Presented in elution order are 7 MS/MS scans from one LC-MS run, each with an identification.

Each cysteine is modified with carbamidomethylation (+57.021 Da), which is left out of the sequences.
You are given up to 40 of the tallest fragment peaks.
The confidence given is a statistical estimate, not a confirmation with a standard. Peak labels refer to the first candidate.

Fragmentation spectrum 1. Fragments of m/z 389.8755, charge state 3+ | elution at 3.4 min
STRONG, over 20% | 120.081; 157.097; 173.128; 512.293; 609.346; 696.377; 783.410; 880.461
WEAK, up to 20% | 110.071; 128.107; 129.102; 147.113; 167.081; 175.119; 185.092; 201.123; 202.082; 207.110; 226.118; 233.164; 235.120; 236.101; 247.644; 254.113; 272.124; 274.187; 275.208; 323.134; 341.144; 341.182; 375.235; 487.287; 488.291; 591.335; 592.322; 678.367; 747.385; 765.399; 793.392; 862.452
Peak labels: {"173.128": "a2", "609.346": "y5", "783.410": "y7", "696.377": "y6", "880.461": "y8", "512.293": "y4", "157.097": "SP-CO internal", "201.123": "b2", "185.092": "SP internal", "254.113": "SPS-H2O internal", "375.235": "y3", "175.119": "y1", "678.367": "y6-H2O", "765.399": "y7-H2O", "167.081": "SP-H2O internal", "862.452": "y8-H2O", "235.120": "PH internal", "272.124": "SPS internal", "592.322": "y5-NH3", "591.335": "y5-H2O", "110.071": "immonium H", "274.187": "y2", "247.644": "y4-H2O++"}
Potential peptides:
* SLSPSSPHTVR - almost certain
Elemental formula: C49H82N16O17
Precursor error: +0.2 ppm
Intensity explained: 81%
Bonds covered: 9 of 10

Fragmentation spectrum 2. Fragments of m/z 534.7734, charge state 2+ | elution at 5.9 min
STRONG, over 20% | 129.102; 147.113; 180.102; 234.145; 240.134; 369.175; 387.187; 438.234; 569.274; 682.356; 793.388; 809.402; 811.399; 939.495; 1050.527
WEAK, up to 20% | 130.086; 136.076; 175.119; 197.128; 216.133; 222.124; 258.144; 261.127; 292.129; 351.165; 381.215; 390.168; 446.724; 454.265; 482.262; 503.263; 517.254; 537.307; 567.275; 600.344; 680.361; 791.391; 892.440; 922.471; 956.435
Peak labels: {"129.102": "y1-H2O", "811.399": "y7", "569.274": "y5", "438.234": "y4", "240.134": "b2-H2O", "682.356": "y6", "234.145": "y2", "369.175": "b3-H2O", "147.113": "y1", "793.388": "y7-H2O", "387.187": "b3", "939.495": "y8", "258.144": "b2", "130.086": "y1-NH3", "482.262": "b4-H2O", "381.215": "y3", "216.133": "y2-H2O", "922.471": "y8-NH3", "292.129": "GFS internal"}
Potential peptides:
* EKELMGFSK - almost certain
Elemental formula: C47H77N11O15S
Precursor error: +0.1 ppm
Intensity explained: 66%
Bonds covered: 8 of 8
Further peaks fit a co-eluting peptide: LM[Oxidation]EIYQEK [z=2] - b2 261.127, b3 390.168, y4 567.275, y5 680.361, y6 809.402, y7 956.435

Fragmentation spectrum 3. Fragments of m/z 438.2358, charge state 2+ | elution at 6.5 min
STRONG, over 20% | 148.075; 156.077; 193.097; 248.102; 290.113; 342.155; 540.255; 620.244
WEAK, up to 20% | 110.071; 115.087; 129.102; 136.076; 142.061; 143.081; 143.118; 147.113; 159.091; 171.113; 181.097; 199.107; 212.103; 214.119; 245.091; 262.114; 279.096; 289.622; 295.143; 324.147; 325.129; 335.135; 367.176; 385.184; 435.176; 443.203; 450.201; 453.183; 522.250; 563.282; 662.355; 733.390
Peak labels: {"563.282": "y5", "143.081": "b2", "115.087": "a2", "450.201": "y4", "733.390": "y7", "214.119": "b3", "662.355": "y6", "129.102": "y1-H2O", "147.113": "y1"}
Potential peptides:
* AAAVLGMDK - highly likely
Elemental formula: C37H66N10O12S
Precursor error: -1.4 ppm
Intensity explained: 9%
Bonds covered: 5 of 8

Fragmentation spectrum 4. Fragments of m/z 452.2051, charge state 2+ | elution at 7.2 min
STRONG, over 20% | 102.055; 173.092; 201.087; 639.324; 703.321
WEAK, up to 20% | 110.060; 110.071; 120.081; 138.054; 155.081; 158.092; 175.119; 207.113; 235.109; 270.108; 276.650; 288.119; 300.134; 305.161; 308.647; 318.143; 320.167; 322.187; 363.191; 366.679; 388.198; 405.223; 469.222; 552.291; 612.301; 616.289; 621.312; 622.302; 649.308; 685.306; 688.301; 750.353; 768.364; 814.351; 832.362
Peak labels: {"639.324": "y5-CH4SO", "173.092": "a2", "703.321": "y5", "201.087": "b2", "102.055": "immonium E", "469.222": "y3", "552.291": "y4-CH4SO", "322.187": "y2", "175.119": "y1", "616.289": "y4", "405.223": "y3-CH4SO", "207.113": "SF-CO internal", "768.364": "y6-CH4SO", "120.081": "immonium F", "305.161": "y2-NH3", "308.647": "y4++", "814.351": "y6-H2O", "685.306": "y5-H2O", "832.362": "y6", "288.119": "b3", "158.092": "y1-NH3", "270.108": "b3-H2O", "300.134": "y4-NH3++", "235.109": "SF internal", "276.650": "y4-CH4SO++"}
Potential peptides:
* AESFM[Oxidation]FR - almost certain
Elemental formula: C40H58N10O12S
Precursor error: +0.0 ppm
Intensity explained: 86%
Bonds covered: 6 of 6

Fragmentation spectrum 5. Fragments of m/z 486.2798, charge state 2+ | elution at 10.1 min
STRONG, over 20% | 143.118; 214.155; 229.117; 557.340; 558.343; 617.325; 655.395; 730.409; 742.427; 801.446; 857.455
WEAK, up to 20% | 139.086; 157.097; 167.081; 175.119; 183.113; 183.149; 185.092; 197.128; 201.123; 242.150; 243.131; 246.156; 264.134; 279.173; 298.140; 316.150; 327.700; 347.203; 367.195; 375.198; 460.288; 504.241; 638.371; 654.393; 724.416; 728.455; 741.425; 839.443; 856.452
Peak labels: {"143.118": "a2", "730.409": "y6", "801.446": "y7", "214.155": "a3", "617.325": "y5", "242.150": "b3", "175.119": "y1", "246.156": "y2"}
Potential peptides:
* AVALEELAR - almost certain
Elemental formula: C42H74N12O14
Precursor error: +0.3 ppm
Intensity explained: 31%
Bonds covered: 5 of 8

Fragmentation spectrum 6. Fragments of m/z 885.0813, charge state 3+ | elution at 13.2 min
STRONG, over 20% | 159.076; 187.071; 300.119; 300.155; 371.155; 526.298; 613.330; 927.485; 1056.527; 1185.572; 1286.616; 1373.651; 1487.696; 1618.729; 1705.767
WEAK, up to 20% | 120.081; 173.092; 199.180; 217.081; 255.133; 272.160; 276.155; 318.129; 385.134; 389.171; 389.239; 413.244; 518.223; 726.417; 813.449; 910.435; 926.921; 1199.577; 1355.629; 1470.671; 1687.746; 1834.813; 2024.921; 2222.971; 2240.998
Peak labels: {"300.155": "b3", "187.071": "b2", "1705.767": "y15", "613.330": "y5", "1487.696": "y13", "1373.651": "y12", "159.076": "a2", "1286.616": "y11", "1185.572": "y10", "1056.527": "y9", "927.485": "y8", "1618.729": "y14", "300.119": "SET-H2O internal", "526.298": "y4", "813.449": "y7", "389.239": "y3", "318.129": "SET internal", "120.081": "immonium F", "1470.671": "y13-NH3", "217.081": "SE internal", "2024.921": "y18", "726.417": "y6", "272.160": "a3", "413.244": "b4", "276.155": "y2", "2222.971": "y20-H2O", "1687.746": "y15-H2O", "926.921": "y16++", "1834.813": "y16-H2O", "173.092": "TA internal", "2240.998": "y20"}
Potential peptides:
* DALLSETAFSMNSTEENSLSHLEK - almost certain
Elemental formula: C111H177N29O44S
Precursor error: -0.2 ppm
Intensity explained: 87%
Bonds covered: 19 of 23

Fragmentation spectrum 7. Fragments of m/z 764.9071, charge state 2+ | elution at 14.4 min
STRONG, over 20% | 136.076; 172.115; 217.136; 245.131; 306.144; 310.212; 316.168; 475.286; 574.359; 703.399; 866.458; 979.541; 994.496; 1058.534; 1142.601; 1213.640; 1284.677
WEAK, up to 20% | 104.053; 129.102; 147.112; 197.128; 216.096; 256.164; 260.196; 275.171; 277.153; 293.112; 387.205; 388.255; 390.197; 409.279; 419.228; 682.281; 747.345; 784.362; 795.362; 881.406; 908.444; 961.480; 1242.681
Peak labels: {"217.136": "a2", "866.458": "y7", "316.168": "b3", "245.131": "b2", "979.541": "y8", "1142.601": "y9", "475.286": "y4", "1213.640": "y10", "703.399": "y6", "1284.677": "y11", "136.076": "immonium Y", "574.359": "y5", "306.144": "AAY internal", "104.053": "immonium M", "129.102": "y1-H2O", "387.205": "b4", "256.164": "LAA internal", "419.228": "LAAY internal", "260.196": "y2", "277.153": "YL internal", "293.112": "YE internal", "216.096": "SQ internal", "147.112": "y1", "388.255": "y3"}
Potential peptides:
* MLAAYLYEVSQLK - almost certain
Elemental formula: C71H113N15O20S
Precursor error: -0.7 ppm
Intensity explained: 75%
Bonds covered: 11 of 12

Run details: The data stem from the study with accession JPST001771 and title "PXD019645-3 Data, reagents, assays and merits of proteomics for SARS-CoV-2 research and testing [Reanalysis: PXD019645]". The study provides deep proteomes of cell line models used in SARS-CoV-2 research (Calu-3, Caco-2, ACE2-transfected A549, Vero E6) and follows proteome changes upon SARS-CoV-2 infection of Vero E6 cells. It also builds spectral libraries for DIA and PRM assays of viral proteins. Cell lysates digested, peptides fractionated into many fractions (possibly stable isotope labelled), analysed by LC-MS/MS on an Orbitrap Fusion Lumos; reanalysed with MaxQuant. Recorded for this sample: material: cells. Peptides were generated by digestion with trypsin. The instrument used was Orbitrap Fusion Lumos.